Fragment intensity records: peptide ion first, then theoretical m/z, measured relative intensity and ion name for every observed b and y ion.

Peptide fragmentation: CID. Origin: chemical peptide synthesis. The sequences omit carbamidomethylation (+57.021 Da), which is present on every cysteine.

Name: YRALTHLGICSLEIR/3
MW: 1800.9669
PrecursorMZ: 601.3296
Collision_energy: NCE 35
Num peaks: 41
175.119 2 y1
196.108 1 b3++
209.126 1 y3++
252.650 1 b4++
288.203 39 y2
303.174 3 b5++
309.184 1 y5++
320.172 2 b2
371.703 35 b6++
389.200 4 y6++
391.209 2 b3
417.246 7 y3
445.742 4 y7++
456.756 53 b8++
474.253 1 y8++
504.293 6 b4
513.298 20 b9++
530.795 26 y9++
593.313 9 b10++
605.341 8 b5
617.362 27 y5
636.830 7 b11++
649.848 3 y11++
693.372 7 b12++
706.390 1 y12++
741.909 3 y13++
742.399 61 b6
757.893 100 b13++
777.392 68 y6
814.435 7 b14++
819.959 1 y14++
855.484 6 b7
890.476 17 y7
912.505 4 b8
947.498 73 y8
1025.589 4 b9
1060.582 11 y9
1185.620 1 b10
1197.641 1 y10
1482.810 1 y13
1514.778 1 b13

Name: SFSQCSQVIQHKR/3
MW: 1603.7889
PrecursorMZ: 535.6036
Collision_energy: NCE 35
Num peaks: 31
152.111 1 y2++
175.119 1 y1
235.108 7 b2
284.669 1 y4++
303.214 1 y2
322.140 1 b3
341.211 1 y5++
390.746 1 y6++
440.273 2 y3
450.198 1 b4
454.775 1 y7++
498.291 3 y8++
568.331 1 y4
578.306 7 y9++
610.229 1 b5
642.336 11 y10++
651.798 1 b11++
681.415 1 y5
685.852 100 y11++
697.261 1 b6
715.846 1 b12++
759.386 1 y12++
780.484 1 y6
825.320 1 b7
908.542 1 y7
924.388 1 b8
995.574 1 y8
1037.472 1 b9
1155.605 1 y9
1165.531 1 b10
1302.590 1 b11

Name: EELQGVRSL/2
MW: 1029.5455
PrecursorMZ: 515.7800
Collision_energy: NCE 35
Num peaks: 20
219.134 9 y2
259.092 8 b2
266.166 1 y5++
330.195 8 y6++
372.177 5 b3
375.235 99 y3
386.737 19 y7++
406.717 1 b7++
450.233 5 b8++
451.259 3 y8++
474.303 11 y4
500.235 7 b4
531.325 100 y5
557.257 1 b5
656.325 12 b6
659.383 27 y6
772.468 14 y7
812.426 7 b7
899.458 1 b8
901.510 1 y8

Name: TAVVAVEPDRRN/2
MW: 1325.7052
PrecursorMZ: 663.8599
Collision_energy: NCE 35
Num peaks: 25
272.160 10 b3
289.162 9 y2
371.229 8 b4
393.696 2 y6++
442.266 20 b5
443.230 8 y7++
445.263 100 y3
478.749 6 y8++
519.783 2 b10++
528.283 5 y9++
541.334 18 b6
560.290 2 y4
577.817 11 y10++
597.833 15 b11++
613.336 6 y11++
657.343 4 y5
670.377 14 b7
767.430 1 b8
786.385 2 y6
882.457 7 b9
885.454 1 y7
956.491 3 y8
1038.558 9 b10
1055.559 2 y9
1194.659 1 b11

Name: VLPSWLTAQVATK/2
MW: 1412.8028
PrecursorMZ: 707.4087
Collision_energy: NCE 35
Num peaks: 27
213.160 1 b2
248.160 2 y2
309.184 1 y6++
310.213 1 b3
319.198 1 y3
397.245 1 b4
416.250 1 y8++
418.266 2 y4
509.290 1 y9++
546.325 3 y5
583.324 2 b5
601.332 100 y11++
617.362 3 y6
657.874 1 y12++
696.408 4 b6
718.409 6 y7
797.456 1 b7
831.493 6 y8
868.493 2 b8
996.551 2 b9
1017.573 2 y9
1095.620 2 b10
1104.605 1 y10
1166.657 4 b11
1201.658 9 y11
1267.704 1 b12
1314.742 1 y12

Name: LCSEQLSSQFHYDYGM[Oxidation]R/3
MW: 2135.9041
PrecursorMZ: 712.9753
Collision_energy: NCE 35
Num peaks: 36
271.623 1 y4++
274.122 7 b2
322.154 1 y2
329.137 1 y5++
361.154 1 b3
379.176 1 y3
479.198 2 y7++
490.197 3 b4
542.239 4 y4
552.732 2 y8++
616.761 1 y9++
618.255 3 b5
657.266 1 y5
659.298 1 b11++
660.277 6 y10++
703.793 17 y11++
731.339 2 b6
760.335 13 y12++
798.343 2 b13++
818.371 1 b7
820.329 2 y6
824.365 8 y13++
879.875 1 b14++
888.886 10 y14++
905.403 1 b8
932.402 100 y15++
957.388 2 y7
981.904 1 b16++
1012.417 7 y16++
1033.462 1 b9
1104.457 1 y8
1180.530 1 b10
1232.515 1 y9
1319.547 1 y10
1406.579 1 y11
1519.663 1 y12

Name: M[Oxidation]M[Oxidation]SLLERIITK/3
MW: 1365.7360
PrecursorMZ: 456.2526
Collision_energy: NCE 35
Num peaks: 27
147.113 3 y1
181.126 1 y3++
248.160 5 y2
295.078 11 b2
315.719 11 y5++
361.245 5 y3
380.240 22 y6++
382.110 2 b3
436.782 40 y7++
447.215 19 b7++
474.329 3 y4
493.324 37 y8++
495.194 3 b4
503.757 9 b8++
536.840 100 y9++
560.299 8 b9++
608.278 2 b5
610.358 21 y10++
610.823 21 b10++
630.430 1 y5
737.321 1 b6
759.472 1 y6
872.556 1 y7
893.422 1 b7
985.640 1 y8
1006.506 1 b8
1119.590 1 b9

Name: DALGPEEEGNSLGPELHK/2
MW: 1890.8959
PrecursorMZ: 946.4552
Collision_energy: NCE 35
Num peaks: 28
284.172 3 y2
300.155 2 b3
357.177 6 b4
397.256 2 y3
454.230 1 b5
590.801 2 y11++
623.351 17 y5
655.323 7 y12++
680.373 53 y6
712.315 8 b7
719.844 1 y13++
768.370 31 y14++
793.457 7 y7
796.881 100 y15++
841.357 16 b8
880.489 20 y8
888.942 41 y17++
994.532 5 y9
1012.422 4 b10
1051.553 17 y10
1099.454 3 b11
1180.596 20 y11
1212.538 13 b12
1269.559 4 b13
1309.638 5 y12
1592.755 5 y15
1608.739 1 b16
1745.798 1 b17